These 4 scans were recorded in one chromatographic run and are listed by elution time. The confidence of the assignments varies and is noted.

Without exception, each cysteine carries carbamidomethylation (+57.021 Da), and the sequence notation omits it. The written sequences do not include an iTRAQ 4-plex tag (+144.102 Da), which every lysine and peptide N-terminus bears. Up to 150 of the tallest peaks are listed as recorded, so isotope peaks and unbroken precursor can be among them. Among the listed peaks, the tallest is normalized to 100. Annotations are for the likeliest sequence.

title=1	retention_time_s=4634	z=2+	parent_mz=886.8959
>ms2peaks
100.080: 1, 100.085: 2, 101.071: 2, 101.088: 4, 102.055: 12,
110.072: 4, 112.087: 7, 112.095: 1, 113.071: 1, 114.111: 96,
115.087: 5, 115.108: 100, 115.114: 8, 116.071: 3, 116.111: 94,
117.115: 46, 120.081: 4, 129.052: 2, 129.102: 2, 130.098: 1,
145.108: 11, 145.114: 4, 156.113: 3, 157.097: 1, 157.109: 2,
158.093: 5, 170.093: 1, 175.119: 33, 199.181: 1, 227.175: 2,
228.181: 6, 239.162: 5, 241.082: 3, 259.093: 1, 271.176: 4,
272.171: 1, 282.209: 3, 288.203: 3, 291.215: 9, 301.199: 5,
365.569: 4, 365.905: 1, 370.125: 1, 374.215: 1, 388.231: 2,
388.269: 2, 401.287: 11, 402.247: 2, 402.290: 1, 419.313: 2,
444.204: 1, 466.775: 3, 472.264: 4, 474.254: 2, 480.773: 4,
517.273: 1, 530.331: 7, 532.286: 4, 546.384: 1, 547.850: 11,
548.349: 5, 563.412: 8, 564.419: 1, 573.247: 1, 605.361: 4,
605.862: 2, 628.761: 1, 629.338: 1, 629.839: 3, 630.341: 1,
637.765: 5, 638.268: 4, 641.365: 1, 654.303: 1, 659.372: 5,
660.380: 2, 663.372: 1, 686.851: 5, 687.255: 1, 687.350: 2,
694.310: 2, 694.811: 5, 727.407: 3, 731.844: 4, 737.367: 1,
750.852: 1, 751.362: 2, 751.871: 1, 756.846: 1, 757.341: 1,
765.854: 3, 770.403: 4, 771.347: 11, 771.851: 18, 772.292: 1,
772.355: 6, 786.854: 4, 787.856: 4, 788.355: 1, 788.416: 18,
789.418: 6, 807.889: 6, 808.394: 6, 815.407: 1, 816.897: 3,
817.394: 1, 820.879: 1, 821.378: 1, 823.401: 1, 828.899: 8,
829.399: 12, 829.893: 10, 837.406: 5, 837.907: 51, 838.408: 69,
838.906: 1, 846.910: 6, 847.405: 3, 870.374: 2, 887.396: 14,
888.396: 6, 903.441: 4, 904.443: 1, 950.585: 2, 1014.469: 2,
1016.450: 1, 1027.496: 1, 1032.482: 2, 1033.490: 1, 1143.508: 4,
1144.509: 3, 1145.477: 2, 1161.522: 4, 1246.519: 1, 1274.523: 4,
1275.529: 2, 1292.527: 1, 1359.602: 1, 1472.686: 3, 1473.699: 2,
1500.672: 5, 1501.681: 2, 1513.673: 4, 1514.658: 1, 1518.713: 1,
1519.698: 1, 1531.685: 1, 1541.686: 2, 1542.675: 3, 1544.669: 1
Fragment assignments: 115.108 reporter ion, 114.111 reporter ion, 116.111 reporter ion, 838.408 precursor-H3PO4++ isotope, 837.907 precursor-H3PO4++, 117.115 reporter ion, 175.119 y1, 788.416 y6, 102.055 imm. E, 145.108 tag ion, 401.287 y3, 115.114 reporter ion, 530.331 y4, 112.087 imm. R-NH3, 789.418 y6 isotope, 637.765 b10-H3PO4++, 158.093 y1-NH3, 659.372 y5, 903.441 y7, 770.403 y6-H2O, 271.176 y2-NH3, 1274.523 b10-H3PO4, 638.268 b10-H3PO4++ isotope, 1161.522 y9, 1143.508 y9-H2O, 1144.509 y9-H2O isotope, 288.203 y2, 1145.477 b9-H3PO4, 157.109 y1-H2O, 1032.482 y8, 1275.529 b10-H3PO4 isotope, 1014.469 y8-H2O, 660.380 y5 isotope, 694.310 b11-H3PO4++, 904.443 y7 isotope, 750.852 b12-H3PO4++, 641.365 y5-H2O, 1033.490 y8 isotope, 573.247 b9-H3PO4++, 402.290 y3 isotope, 838.906 precursor-H3PO4++ 2nd isotope, 444.204 b7-H3PO4++
ID: SS(+79.97)GREEDEEELLR (prob. 0.65) / S(+79.97)SGREEDEEELLR (prob. 0.30)

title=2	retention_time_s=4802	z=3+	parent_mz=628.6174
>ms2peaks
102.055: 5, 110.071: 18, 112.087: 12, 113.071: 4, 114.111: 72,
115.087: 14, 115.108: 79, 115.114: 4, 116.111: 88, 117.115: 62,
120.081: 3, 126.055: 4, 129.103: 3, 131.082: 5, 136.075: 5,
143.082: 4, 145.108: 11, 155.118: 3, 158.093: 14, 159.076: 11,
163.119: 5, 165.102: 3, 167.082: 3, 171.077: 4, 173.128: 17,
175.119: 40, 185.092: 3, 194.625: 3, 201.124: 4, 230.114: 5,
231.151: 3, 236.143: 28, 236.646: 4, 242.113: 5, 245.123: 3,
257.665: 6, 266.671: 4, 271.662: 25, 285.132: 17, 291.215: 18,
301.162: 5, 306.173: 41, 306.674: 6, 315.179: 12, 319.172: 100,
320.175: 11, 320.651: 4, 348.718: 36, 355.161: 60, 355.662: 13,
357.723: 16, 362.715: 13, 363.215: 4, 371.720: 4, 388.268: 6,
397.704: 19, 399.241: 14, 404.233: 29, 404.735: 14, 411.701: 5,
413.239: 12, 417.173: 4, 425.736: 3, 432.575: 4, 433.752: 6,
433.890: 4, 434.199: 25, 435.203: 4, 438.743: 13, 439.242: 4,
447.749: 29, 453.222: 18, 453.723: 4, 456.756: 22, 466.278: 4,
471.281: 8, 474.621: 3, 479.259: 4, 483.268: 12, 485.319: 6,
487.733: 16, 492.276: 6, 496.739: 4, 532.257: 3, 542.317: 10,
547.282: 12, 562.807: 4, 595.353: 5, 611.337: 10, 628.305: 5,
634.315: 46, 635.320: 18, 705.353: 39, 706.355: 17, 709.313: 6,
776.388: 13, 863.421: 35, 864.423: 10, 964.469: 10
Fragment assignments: 319.172 y3, 116.111 reporter ion, 115.108 reporter ion, 114.111 reporter ion, 117.115 reporter ion, 355.161 b5-H3PO4++, 634.315 y6, 175.119 y1, 705.353 y7, 863.421 y9, 236.143 b3-H3PO4++, 271.662 b4-H3PO4++, 434.199 y4, 635.320 y6 isotope, 285.132 b3++, 173.128 int SI-CO, 706.355 y7 isotope, 115.087 int AA-CO, 158.093 y1-NH3, 776.388 y8, 355.662 b5-H3PO4++ isotope, 547.282 y5, 112.087 imm. R-NH3, 320.175 y3 isotope, 159.076 int SA, 145.108 tag ion, 964.469 y10, 542.317 b4-H3PO4, 864.423 y9 isotope, 471.281 b3-H3PO4, 709.313 b5-H3PO4, 411.701 b6-H3PO4++, 230.114 int SAA, 131.082 int SA-CO, 301.162 y3-H2O, 417.173 y4-NH3, 115.114 reporter ion, 435.203 y4 isotope, 143.082 int AA, 236.646 b3-H3PO4++ isotope, 320.651 b4++, 201.124 int SI, 194.625 b2++, 245.123 y2-NH3
ID: SRT(+79.97)AS(+79.97)LTSAASIDGSR (prob. 0.75) / S(+79.97)RTAS(+79.97)LTSAASIDGSR (prob. 0.25)

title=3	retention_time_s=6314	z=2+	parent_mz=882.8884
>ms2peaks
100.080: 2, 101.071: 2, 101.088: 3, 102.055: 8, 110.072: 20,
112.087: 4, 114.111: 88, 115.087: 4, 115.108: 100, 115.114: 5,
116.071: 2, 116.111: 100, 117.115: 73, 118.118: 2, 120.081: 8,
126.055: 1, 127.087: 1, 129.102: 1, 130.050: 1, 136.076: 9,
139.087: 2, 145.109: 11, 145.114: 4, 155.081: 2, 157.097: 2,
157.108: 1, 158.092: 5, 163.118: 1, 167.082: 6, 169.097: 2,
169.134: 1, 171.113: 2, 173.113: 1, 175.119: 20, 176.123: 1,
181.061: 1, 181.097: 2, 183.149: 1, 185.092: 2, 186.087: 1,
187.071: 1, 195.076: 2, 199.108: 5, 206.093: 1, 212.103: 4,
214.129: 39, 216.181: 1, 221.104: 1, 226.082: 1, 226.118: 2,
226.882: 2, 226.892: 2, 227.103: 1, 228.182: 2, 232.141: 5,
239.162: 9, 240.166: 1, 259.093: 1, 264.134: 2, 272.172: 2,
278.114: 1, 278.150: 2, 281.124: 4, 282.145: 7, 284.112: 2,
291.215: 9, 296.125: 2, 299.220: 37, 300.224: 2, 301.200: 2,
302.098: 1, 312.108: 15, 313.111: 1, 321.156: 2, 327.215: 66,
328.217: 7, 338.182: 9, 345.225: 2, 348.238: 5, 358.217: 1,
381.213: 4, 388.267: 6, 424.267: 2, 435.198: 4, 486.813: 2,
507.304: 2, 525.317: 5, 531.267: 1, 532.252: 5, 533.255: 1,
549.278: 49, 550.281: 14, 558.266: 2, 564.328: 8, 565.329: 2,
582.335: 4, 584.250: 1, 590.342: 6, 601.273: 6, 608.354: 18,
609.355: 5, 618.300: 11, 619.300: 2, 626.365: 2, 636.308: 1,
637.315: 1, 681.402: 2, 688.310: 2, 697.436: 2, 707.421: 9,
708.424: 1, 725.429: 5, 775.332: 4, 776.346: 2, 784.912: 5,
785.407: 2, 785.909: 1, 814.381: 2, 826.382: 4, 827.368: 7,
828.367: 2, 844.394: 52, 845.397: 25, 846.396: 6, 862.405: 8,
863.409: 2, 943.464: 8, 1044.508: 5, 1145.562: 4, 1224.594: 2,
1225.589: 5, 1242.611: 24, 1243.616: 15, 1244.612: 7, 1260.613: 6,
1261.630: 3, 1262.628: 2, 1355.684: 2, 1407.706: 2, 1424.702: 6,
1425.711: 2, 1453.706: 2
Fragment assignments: 115.108 reporter ion, 116.111 reporter ion, 114.111 reporter ion, 117.115 reporter ion, 327.215 b2-H3PO4, 844.394 y7-H3PO4, 549.278 y4, 845.397 y7-H3PO4 isotope, 1242.611 y11-H3PO4, 175.119 y1, 1243.616 y11-H3PO4 isotope, 312.108 b1, 550.281 y4 isotope, 618.300 y5-H3PO4, 145.109 tag ion, 338.182 y2, 136.076 imm. Y, 943.464 y8-H3PO4, 102.055 imm. E, 328.217 b2-H3PO4 isotope, 1244.612 y11-H3PO4 2nd isotope, 846.396 y7-H3PO4 2nd isotope, 725.429 b6-H3PO4, 158.092 y1-NH3, 199.108 int PT, 115.114 reporter ion, 525.317 b4-H3PO4, 532.252 y4-NH3, 1044.508 y9-H3PO4, 112.087 imm. R-NH3, 212.103 int PN, 435.198 y3-NH3, 1145.562 y10-H3PO4, 619.300 y5-H3PO4 isotope, 321.156 y2-NH3, 171.113 int PT-CO, 181.097 int PT-H2O, 626.365 b5-H3PO4, 1355.684 y12-H3PO4, 284.112 a1, 424.267 b3-H3PO4, 118.118 reporter ion isotope, 531.267 y4-H2O, 157.108 y1-H2O, 278.114 int NY, 533.255 y4-NH3 isotope, 227.103 int PE, 313.111 b1 isotope, 176.123 y1 isotope
ID: S(+79.97)LPTTVPES(+79.97)PNYR (prob. 0.99)
Modified residues: phosphorylation on S1 and phosphorylation on S9
Matched intensity: 68%
Order not fixed by the main ion series: L2-S9, P10-N11

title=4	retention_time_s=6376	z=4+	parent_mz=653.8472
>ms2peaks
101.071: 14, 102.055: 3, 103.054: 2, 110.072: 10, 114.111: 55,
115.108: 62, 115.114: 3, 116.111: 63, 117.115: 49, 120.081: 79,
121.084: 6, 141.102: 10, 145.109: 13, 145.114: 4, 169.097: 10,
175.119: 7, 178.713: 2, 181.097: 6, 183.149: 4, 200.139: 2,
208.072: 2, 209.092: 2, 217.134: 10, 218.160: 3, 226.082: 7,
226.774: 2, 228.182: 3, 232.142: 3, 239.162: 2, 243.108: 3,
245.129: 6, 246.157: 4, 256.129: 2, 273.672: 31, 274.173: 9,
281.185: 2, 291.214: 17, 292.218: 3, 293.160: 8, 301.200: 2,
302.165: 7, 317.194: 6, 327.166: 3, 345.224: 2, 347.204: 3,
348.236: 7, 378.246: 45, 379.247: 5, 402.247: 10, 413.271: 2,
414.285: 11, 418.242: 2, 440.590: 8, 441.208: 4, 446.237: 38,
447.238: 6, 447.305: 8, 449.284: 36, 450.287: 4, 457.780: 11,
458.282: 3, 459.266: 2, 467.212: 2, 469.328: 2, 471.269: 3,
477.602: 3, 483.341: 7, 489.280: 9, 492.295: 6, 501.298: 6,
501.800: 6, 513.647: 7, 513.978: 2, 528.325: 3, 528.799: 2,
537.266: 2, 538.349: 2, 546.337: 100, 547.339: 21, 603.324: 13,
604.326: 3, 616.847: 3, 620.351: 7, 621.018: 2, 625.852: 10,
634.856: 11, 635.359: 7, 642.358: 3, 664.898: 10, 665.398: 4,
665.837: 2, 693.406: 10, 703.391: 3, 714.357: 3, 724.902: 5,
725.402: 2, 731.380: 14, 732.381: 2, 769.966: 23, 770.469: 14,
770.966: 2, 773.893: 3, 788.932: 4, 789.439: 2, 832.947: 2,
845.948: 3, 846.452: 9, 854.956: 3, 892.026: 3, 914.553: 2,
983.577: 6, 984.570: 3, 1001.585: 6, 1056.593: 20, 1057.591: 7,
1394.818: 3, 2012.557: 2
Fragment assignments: 546.337 y4, 120.081 imm. F, 116.111 reporter ion, 115.108 reporter ion, 114.111 reporter ion, 117.115 reporter ion, 378.246 y2, 446.237 b3, 449.284 y3, 273.672 y4++, 547.339 y4 isotope, 291.214 y1, 101.071 imm. Q, 145.109 tag ion, 634.856 b10-H3PO4++, 457.780 b6++, 693.406 y5, 169.097 int PA, 141.102 int PA-CO, 217.134 int FP-CO, 274.173 y4++ isotope, 635.359 b10-H3PO4++ isotope, 447.238 b3 isotope, 501.800 b7++ isotope, 492.295 b7-H2O++, 121.084 imm. F isotope, 317.194 b2, 1001.585 b7, 245.129 int FP, 501.298 b7++, 983.577 b7-H2O, 379.247 y2 isotope, 450.287 y3 isotope, 441.208 int PTQN, 246.157 b1, 243.108 int QN, 115.114 reporter ion, 327.166 int PTQ, 347.204 y5++, 854.956 b14-H3PO4++, 528.325 y4-H2O, 102.055 imm. E, 458.282 b6++ isotope, 642.358 b5, 773.893 b12-H2O++, 292.218 y1 isotope, 218.160 a1, 914.553 b6, 469.328 int PVK, 418.242 a3, 256.129 int PAS
ID: TAEPVKSPTS(+79.97)PTQNLFPASK (prob. 0.75) / TAEPVKSPT(+79.97)SPTQNLFPASK (prob. 0.15) / TAEPVKS(+79.97)PTSPTQNLFPASK (prob. 0.05)

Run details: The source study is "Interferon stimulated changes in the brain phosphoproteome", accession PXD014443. The analysed material came from Mus musculus. Recorded for this sample: material: primary astrocytes; extract: singly phosphorylated peptides; fraction: 2. Proteins were subjected to digestion with trypsin. The experiment used Q Exactive as its mass spectrometer.